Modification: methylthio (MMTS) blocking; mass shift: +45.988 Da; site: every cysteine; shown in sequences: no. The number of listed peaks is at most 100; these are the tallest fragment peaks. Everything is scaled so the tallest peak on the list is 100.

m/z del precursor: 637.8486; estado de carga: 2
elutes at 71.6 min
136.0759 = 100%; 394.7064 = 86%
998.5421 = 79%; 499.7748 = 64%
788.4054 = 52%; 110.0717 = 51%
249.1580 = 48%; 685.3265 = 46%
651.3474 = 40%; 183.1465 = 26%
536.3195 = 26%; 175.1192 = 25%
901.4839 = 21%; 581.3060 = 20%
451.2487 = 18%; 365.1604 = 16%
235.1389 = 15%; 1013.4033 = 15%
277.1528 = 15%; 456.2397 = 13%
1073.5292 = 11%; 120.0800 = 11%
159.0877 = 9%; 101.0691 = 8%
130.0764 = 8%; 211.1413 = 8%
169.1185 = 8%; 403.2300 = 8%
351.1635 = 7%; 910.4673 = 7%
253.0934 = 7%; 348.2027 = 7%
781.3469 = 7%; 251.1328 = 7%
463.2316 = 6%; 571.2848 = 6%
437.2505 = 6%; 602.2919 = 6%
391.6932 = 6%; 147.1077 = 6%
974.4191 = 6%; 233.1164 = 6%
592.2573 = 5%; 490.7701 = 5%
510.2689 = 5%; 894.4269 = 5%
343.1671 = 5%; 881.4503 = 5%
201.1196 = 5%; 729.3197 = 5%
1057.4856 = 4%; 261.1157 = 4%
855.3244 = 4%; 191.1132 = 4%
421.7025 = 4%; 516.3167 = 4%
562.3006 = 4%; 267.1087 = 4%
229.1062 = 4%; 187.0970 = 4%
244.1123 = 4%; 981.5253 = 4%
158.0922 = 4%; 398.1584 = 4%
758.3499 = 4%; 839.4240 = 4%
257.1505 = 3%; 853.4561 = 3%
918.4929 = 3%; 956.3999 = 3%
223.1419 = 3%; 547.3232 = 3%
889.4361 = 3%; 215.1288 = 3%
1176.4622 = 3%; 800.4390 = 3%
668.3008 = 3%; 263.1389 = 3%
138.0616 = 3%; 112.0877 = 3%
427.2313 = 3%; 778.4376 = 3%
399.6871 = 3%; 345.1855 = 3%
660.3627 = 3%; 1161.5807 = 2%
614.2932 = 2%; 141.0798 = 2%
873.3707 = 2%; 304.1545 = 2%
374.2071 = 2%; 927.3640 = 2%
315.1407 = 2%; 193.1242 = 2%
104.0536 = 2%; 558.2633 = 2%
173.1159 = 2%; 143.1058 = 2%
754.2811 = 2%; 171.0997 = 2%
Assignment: IYPLHDVYVR [99%]
Mods: none
Formula: C61H91N15O15
Theoretical neutral mass: 1273.6819 Da
Precursor error: +0.6 ppm
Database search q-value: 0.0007
Source protein: Small ribosomal subunit protein eS1 (RPS3A, A0A8V0XXX0)
Residues: 204-213
Interpreted peaks:
- imm H, 110.0717
- imm R-NH3, 112.0877
- imm Y, 136.0759
- y1-NH3, 158.0922
- y1, 175.1192
- a2, 249.1580
- HD internal, 253.0934
- VY internal, 263.1389
- b2, 277.1528
- PLH internal, 348.2027
- b3, 374.2071
- y6 2+, 394.7064
- y3, 437.2505
- y7 2+, 451.2487
- PLHD internal, 463.2316
- y8-H2O 2+, 490.7701
- y8 2+, 499.7748
- y4, 536.3195
- PLHDV internal, 562.3006
- y9 2+, 581.3060
- y5, 651.3474
- y6, 788.4054
- y7, 901.4839
- y8, 998.5421

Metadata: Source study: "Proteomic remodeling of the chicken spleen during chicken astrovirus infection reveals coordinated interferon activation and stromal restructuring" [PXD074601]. Sample from Gallus gallus. Experimental condition: strain: specific-pathogen-free White Leghorn; material: spleen; time: 4 days post-infection. The protease used was trypsin. Instrument used: Q Exactive.